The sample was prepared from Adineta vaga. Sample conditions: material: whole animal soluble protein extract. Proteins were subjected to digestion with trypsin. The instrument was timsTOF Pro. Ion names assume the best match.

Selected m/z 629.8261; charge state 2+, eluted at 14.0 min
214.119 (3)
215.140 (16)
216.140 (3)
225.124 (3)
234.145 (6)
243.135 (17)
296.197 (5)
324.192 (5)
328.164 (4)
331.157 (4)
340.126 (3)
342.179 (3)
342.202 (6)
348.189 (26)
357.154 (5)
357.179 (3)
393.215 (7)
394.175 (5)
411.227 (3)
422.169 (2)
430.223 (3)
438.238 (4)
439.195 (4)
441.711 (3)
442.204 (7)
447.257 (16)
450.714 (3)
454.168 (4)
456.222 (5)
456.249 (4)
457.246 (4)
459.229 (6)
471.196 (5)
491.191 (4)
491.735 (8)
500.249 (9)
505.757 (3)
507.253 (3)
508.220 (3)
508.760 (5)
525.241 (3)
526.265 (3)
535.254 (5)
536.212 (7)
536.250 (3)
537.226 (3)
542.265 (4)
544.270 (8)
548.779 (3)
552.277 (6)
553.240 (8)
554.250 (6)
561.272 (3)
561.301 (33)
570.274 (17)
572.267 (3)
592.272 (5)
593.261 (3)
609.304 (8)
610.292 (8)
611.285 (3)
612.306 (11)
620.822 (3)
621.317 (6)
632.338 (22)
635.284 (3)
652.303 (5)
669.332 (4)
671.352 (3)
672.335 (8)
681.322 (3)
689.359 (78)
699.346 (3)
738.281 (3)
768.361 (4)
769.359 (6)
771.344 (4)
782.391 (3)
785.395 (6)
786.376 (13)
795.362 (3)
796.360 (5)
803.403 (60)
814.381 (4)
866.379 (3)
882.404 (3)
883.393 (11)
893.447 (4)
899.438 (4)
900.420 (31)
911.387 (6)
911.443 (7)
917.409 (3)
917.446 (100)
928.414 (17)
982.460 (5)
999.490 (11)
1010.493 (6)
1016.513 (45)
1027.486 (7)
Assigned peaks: 214.119 (internal-VN) | 215.140 (a2) | 225.124 (b2-H2O) | 234.145 (y2) | 243.135 (b2) | 324.192 (b3-H2O) | 328.164 (internal-VNN) | 342.179 (internal-GANV) | 342.202 (b3) | 348.189 (y3) | 357.154 (internal-NNGA) | 438.238 (b4-H2O) | 447.257 (y4) | 450.714 (y9-NH3^2+) | 456.249 (b4) | 459.229 (y9^2+) | 500.249 (y10-NH3^2+) | 508.760 (y10^2+) | 544.270 (y5-NH3) | 552.277 (b5-H2O) | 561.301 (y5) | 609.304 (b6-H2O) | 610.292 (b6-NH3) | 620.822 (prec-H2O^2+) | 621.317 (prec-NH3^2+) | 632.338 (y6) | 671.352 (y7-H2O) | 672.335 (y7-NH3) | 681.322 (b7-NH3) | 689.359 (y7) | 785.395 (y8-H2O) | 786.376 (y8-NH3) | 795.362 (b8-NH3) | 803.403 (y8) | 893.447 (b9-H2O) | 899.438 (y9-H2O) | 900.420 (y9-NH3) | 917.446 (y9) | 999.490 (y10-NH3) | 1016.513 (y10)
ID: ELVNNGANVNSK
ID confidence: 99%
Chemical formula: C51H87N17O20; Monoisotopic mass: 1257.6313 Da; Precursor mass error: +5.0 ppm; Explained intensity: 68%; Backbone bonds with an ion: 9 of 11; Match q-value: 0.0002; Precursor neutral mass: 1257.638 Da; Residues the ladder does not order: E1-L2, S11-K12